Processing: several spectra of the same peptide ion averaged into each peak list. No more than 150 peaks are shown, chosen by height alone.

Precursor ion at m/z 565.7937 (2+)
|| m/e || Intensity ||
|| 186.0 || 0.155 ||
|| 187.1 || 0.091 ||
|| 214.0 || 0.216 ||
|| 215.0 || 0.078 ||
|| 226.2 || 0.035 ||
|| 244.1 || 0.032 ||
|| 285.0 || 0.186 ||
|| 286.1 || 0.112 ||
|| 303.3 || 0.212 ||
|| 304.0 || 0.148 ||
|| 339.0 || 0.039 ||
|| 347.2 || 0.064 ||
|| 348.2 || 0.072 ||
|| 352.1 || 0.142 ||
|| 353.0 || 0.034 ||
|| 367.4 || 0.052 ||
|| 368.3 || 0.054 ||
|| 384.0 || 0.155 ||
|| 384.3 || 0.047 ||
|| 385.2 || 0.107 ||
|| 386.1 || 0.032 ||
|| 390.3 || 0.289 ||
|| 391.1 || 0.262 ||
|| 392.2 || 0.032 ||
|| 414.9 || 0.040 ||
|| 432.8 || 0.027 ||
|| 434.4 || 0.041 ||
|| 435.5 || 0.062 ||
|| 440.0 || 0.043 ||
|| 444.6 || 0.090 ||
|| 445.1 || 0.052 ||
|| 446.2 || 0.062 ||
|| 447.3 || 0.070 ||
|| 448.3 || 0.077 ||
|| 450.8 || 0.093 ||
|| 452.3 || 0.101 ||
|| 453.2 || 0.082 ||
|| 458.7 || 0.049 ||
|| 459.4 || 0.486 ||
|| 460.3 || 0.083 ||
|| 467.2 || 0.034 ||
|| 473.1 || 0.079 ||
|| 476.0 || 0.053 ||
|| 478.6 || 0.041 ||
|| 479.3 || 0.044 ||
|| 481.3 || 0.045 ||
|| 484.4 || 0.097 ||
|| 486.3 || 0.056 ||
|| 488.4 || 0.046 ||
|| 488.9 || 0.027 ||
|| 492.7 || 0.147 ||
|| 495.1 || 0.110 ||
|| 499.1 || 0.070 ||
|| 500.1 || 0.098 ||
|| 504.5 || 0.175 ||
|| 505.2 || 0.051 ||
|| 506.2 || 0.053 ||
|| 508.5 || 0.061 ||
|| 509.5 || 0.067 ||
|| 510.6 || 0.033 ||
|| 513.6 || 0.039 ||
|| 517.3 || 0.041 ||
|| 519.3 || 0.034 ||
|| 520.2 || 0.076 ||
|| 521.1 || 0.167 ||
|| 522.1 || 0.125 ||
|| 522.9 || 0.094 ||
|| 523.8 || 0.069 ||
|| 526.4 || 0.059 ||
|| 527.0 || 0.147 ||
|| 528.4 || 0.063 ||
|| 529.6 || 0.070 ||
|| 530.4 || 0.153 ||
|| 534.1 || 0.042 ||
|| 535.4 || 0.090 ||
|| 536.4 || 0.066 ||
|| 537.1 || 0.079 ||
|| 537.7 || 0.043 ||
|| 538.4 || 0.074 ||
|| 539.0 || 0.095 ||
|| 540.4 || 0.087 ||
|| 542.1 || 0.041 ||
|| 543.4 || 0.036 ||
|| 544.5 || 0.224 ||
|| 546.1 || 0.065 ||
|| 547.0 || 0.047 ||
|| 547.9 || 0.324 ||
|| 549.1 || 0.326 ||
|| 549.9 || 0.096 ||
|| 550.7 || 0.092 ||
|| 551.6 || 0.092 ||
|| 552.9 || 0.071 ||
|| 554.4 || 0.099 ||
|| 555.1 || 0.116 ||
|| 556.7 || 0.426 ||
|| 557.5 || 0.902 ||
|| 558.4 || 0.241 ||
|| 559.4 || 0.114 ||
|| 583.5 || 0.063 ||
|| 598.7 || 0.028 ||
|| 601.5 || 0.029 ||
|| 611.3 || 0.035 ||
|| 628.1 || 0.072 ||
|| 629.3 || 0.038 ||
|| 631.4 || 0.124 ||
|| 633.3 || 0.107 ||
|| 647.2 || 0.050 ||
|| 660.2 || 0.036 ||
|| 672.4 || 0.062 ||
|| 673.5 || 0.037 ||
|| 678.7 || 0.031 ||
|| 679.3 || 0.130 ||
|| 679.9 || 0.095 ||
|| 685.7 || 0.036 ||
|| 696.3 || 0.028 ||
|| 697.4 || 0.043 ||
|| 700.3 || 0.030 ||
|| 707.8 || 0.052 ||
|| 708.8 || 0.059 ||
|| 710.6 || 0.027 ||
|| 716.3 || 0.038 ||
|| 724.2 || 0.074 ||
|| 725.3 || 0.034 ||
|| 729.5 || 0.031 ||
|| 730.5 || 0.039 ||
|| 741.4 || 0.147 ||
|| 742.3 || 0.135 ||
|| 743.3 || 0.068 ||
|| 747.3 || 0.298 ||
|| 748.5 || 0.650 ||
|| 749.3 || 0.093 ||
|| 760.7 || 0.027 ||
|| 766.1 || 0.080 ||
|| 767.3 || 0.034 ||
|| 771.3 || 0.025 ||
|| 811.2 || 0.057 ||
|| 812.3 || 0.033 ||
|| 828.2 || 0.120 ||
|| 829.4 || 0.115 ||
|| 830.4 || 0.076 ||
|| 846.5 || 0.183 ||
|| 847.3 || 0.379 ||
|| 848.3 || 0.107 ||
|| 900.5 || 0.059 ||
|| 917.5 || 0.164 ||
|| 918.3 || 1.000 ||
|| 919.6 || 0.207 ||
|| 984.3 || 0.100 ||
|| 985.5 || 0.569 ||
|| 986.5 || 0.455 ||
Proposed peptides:
1. NVAVDELSRQ, 99%
Formula: C46H79N15O18 | Bonds covered: 6 of 9 | Organism: Homo sapiens | Residues the ladder does not order: N1-V2, D5-L7
Interpreted peaks: y2+ = 303.3; y3+ = 390.3; y6+ = 747.3; y7+ = 846.5; y8+ = 917.5; y8++ = 459.4; b2+ = 214.0; b3+ = 285.0; b4+ = 384.3; b7+ = 741.4; b9+ = 984.3; b5-H2O+ = 481.3; b6-NH3+ = 611.3; a2+ = 186.0; parent-H2O++ = 556.7

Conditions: The origin of the sample is Homo sapiens. Peptide fragmentation: CID. Fragment masses are of low resolution, good to about 0.5 m/z.